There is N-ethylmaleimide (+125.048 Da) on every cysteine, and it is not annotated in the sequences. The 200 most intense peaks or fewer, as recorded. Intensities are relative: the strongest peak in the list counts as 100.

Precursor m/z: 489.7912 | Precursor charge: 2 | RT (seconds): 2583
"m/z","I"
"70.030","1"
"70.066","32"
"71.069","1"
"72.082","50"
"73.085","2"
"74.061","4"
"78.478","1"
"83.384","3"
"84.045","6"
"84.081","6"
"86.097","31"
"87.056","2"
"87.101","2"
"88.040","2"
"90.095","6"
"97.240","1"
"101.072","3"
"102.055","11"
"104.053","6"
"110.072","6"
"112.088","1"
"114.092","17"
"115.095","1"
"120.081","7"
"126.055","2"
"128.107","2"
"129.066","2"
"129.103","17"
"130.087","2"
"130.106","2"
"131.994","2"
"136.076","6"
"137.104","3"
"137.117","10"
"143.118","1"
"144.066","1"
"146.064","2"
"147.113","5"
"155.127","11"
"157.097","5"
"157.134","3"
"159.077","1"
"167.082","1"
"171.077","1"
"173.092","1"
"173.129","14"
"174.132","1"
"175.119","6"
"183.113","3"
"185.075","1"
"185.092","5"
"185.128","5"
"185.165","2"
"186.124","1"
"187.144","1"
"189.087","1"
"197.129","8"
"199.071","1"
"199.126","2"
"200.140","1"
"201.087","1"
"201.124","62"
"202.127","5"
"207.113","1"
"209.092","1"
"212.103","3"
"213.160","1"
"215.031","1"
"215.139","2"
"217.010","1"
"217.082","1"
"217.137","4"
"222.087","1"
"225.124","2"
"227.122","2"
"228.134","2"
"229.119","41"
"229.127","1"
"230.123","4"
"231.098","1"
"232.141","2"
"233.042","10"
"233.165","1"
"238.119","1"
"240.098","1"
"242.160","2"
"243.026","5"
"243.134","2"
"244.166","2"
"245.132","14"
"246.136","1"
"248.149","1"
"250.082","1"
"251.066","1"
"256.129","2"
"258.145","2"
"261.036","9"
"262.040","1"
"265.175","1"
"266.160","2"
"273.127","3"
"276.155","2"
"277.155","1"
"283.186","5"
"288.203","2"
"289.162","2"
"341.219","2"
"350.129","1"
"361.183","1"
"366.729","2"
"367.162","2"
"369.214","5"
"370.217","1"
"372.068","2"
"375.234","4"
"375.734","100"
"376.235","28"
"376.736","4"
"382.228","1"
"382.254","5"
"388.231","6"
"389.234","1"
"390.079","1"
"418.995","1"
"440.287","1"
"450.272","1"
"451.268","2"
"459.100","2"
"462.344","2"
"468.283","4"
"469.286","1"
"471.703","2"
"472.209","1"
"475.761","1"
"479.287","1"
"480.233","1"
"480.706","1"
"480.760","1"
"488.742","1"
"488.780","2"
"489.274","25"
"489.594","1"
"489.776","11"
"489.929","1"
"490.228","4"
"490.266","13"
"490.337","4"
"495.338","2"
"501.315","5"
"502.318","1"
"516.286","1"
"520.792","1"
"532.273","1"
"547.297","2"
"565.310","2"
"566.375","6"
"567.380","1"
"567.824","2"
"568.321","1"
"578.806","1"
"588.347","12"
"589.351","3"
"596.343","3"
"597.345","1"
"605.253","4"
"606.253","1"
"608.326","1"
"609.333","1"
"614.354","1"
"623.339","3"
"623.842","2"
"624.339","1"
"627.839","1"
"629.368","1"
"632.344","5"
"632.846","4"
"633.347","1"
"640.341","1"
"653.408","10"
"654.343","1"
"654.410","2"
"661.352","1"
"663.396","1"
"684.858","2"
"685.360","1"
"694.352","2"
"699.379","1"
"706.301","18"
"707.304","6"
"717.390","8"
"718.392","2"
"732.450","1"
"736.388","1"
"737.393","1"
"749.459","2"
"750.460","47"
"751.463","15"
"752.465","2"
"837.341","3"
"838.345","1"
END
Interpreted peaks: y1 at 155.127, y2 at 283.186, y3 at 382.254, y4 at 495.338, y5 at 566.375, y6 at 653.408, y7 at 750.460, y7 2+ at 375.734, b2 at 229.119, y1-H2O at 137.117, y2-H2O at 265.175, y2-NH3 at 266.160, y7-H2O at 732.450, y7-H2O 2+ at 366.729, a2 at 201.124, int. PS-CO at 157.097, int. AL-CO at 157.134, int. SA at 159.077, int. PS-H2O at 167.082, int. PS at 185.092, int. AL at 185.128, int. LV-CO at 185.165, int. VQ-CO at 200.140, int. LV at 213.160, int. VQ at 228.134, int. PSA-H2O at 238.119, int. PSA at 256.129, int. LVQ at 341.219, int. PSAL at 369.214, int. PSALV at 468.283, int. PSALVQ at 596.343, immonium P at 70.066, immonium V at 72.082, immonium E-H2O at 84.045, immonium L/I at 86.097, immonium Q at 101.072, immonium E at 102.055, immonium P isotope at 71.069, immonium V isotope at 73.085, immonium L/I isotope at 87.101, a2 isotope at 202.127, b2 isotope at 230.123, int. PSAL isotope at 370.217, y7 2+ isotope at 376.235, y7 2+ 2nd isotope at 376.736, int. PSALV isotope at 469.286, y5 isotope at 567.380, int. PSALVQ isotope at 597.345, y6 isotope at 654.410, y7 isotope at 751.463, y7 2nd isotope at 752.465
Shortlist:
* VEPSALVQK(+8), probability 99%
Formula: C37[13C]6H75N9[15N]2O14
Calculated mass: 977.5637 Da
Share of listed intensity explained: 55%
Backbone bonds with an ion: 7 of 8
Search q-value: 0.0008
Source protein: Ubiquitin carboxyl-terminal hydrolase MINDY-3 homolog (mindy3, Q9VWN5)
Taxon: Drosophila melanogaster
Observed mass: 977.568 Da

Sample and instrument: The sample material stems from Drosophila melanogaster. Experimental condition: strain: S2R+; material: cells; silac mix: Hakai knockdown (heavy) vs lacZ control knockdown (light), forward. The digestion used trypsin. MS instrument: Q Exactive Plus | fragmentation: HCD.